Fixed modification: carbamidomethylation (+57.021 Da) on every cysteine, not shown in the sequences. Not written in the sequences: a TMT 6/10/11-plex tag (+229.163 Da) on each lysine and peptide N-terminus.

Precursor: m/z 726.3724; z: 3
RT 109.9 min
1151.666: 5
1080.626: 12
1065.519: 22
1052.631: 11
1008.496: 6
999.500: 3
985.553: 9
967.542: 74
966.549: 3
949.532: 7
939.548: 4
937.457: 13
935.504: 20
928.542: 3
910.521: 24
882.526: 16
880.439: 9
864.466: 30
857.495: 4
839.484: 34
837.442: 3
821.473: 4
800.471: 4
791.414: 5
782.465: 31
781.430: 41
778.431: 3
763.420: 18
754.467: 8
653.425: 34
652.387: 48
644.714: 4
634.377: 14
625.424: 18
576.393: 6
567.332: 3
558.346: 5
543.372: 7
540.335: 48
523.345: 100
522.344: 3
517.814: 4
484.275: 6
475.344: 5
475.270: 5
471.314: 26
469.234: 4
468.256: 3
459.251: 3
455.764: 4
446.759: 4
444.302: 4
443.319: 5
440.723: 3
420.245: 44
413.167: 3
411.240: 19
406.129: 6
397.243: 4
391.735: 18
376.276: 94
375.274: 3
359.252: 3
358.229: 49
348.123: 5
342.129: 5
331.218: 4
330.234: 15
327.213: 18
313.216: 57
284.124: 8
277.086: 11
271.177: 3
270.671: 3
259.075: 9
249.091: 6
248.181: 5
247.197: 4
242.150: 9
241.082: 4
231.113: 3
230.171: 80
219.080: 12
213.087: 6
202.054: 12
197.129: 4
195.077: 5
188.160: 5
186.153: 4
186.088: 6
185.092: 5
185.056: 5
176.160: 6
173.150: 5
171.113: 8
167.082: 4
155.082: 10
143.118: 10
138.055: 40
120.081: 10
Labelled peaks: [(376.276, "y1 +K"), (523.345, "y2 +F"), (652.387, "y3 +E"), (781.430, "y4 +E"), (999.500, "y6 +AM[Oxidation]"), (358.229, "b1 +Q"), (471.314, "b2 +L"), (880.439, "b5 +S[Phospho]LE"), (937.457, "b6 +G"), (1008.496, "b7 +A"), (1065.519, "b8 +G"), (359.252, "y1-17"), (634.377, "y3-18"), (763.420, "y4-18"), (864.466, "y5-64"), (935.504, "y6-64"), (540.335, "b3-98"), (653.425, "b4-98"), (782.465, "b5-98"), (839.484, "b6-98"), (910.521, "b7-98"), (967.542, "b8-98"), (1080.626, "b9-98"), (1151.666, "b10-98"), (330.234, "a1"), (443.319, "a2"), (143.118, "internal GL-28"), (171.113, "internal GL"), (186.088, "internal GAG"), (219.080, "internal AM[Oxidation]"), (242.150, "internal AGL"), (249.091, "internal M[Oxidation]E-28"), (259.075, "internal M[Oxidation]E-18"), (277.086, "internal M[Oxidation]E"), (348.123, "internal AM[Oxidation]E"), (406.129, "internal M[Oxidation]EE"), (120.081, "immonium F"), (230.171, "whole tag")]
Proposed peptides:
* QLS[Phospho]LEGAGLAM[Oxidation]EEFK 0.99
PTMs: phosphorylation on S3 and oxidation on M11
Chemical formula: C87[13C]8H156N19[15N]2O32PS
Calculated mass: 2176.0893 Da
Precursor error: +2.8 ppm
Explained intensity: 66%
Cleavages seen: 11 of 14
Source protein: Synergin gamma (Synrg, Q5SV85)
Residues: 742-756
Stretches of unproven order: S3-E5, A10-M11

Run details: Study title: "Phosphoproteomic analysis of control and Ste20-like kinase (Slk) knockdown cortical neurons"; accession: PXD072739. Sample organism: Mus musculus. Conditions of this sample: material: cultured cortical neurons; time: 14-15 days in vitro; medium: Basal Medium Eagle with B-27, FBS, glucose, L-glutamine; extract: phosphopeptide enrichment; mixed conditions: control vector (channels 126-128C) and Slk knockdown shRNA (channels 129N-131). The digesting enzyme was trypsin. The instrument in this experiment was Q Exactive; ions were fragmented by HCD.